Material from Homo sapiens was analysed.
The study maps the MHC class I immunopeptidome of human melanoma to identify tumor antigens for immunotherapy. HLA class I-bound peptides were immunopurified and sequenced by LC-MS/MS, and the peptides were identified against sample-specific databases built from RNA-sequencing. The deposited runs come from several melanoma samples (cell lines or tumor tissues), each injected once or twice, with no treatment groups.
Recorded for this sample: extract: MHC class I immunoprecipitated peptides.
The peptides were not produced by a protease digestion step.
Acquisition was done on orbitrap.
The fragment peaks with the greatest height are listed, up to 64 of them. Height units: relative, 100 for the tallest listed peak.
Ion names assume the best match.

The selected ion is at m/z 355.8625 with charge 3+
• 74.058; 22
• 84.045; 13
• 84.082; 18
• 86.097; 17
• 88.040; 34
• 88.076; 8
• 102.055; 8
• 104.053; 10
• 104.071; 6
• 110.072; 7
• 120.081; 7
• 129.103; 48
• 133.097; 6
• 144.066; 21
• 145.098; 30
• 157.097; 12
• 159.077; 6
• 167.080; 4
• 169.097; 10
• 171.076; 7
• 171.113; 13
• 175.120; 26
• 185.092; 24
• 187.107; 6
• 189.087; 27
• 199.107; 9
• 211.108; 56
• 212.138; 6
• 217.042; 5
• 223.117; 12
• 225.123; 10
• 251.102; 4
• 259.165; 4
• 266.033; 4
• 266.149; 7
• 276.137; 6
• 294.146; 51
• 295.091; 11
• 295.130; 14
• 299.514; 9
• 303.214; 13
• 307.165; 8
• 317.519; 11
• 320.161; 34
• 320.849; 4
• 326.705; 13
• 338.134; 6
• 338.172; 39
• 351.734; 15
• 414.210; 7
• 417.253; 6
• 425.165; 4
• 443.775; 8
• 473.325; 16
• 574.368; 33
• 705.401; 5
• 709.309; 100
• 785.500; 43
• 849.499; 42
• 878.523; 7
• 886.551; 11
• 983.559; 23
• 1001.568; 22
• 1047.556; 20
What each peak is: 175.120 -> y1 +R; 303.214 -> y2 +K; 473.325 -> y4 +GL; 574.368 -> y5 +T; 351.734 -> y6^2+ +K; 849.499 -> y7 +M(+15.99); 317.519 -> y8^3+ +T; 785.500 -> y7-CH4SO; 886.551 -> y8-CH4SO; 88.040 -> a1; 189.087 -> a2; 84.082 -> Imm-K-NH3; 86.097 -> Imm-L/I; 104.053 -> Imm-M
Candidates, best first:
1. DTM(+15.99)KTGLKR [high]
Mods: oxidation on M3; Share of listed intensity explained: 29%; Bond coverage: 7 of 8; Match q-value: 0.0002; Source protein: Coiled-coil domain-containing protein 117 (CCDC117, Q8IWD4); Residues: 179-187; Protein's organism: Homo sapiens; Precursor neutral mass: 1064.566 Da